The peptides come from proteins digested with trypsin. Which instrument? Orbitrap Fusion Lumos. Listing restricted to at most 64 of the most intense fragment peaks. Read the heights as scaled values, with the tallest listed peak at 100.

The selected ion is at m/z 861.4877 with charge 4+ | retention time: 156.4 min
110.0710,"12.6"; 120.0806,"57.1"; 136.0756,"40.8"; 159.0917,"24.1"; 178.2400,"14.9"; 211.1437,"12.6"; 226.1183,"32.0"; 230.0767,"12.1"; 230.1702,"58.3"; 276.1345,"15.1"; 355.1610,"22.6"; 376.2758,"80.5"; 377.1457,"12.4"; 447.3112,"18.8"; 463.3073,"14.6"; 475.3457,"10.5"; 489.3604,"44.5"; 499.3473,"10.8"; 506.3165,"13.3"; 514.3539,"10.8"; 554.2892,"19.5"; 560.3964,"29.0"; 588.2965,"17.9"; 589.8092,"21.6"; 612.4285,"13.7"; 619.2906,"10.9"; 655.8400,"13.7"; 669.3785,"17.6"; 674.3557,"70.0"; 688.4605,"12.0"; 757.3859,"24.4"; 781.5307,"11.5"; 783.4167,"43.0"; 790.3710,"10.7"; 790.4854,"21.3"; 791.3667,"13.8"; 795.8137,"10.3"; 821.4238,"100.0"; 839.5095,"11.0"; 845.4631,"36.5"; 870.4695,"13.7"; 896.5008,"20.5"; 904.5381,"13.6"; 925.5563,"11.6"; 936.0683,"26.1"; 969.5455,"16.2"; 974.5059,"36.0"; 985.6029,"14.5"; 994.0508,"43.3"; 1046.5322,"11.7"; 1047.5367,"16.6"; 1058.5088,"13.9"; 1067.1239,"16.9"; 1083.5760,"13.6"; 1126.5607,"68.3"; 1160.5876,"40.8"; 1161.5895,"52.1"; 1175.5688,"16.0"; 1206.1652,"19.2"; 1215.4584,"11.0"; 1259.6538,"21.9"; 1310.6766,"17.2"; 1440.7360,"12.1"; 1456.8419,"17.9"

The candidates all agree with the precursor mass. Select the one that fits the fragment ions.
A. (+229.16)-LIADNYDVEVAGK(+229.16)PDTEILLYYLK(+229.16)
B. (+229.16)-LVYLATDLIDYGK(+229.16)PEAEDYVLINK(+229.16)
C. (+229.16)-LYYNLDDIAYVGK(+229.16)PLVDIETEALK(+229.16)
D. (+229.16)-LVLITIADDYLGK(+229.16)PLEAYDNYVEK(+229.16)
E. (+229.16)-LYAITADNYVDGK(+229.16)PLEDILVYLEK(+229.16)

C ((+229.16)-LYYNLDDIAYVGK(+229.16)PLVDIETEALK(+229.16)). Compare the matched b and y ions: 3 for A, 1 for B, 16 for C, 1 for D and 2 for E.

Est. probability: 0.99
Matched peaks: imm. Y 136.0756 | tag ion 230.1702 | y1 376.2758 | y2 489.3604 | b2 506.3165 | int(VGK(+229.16)) 514.3539 | y3 560.3964 | b3 669.3785 | b4 783.4167 | y5 790.4854 | b5 896.5008 | y13++ 936.0683 | y14++ 985.6029 | b13++ 994.0508 | y15++ 1067.1239 | b7 1126.5607 | b17++ 1206.1652 | b9 1310.6766 | y11 1456.8419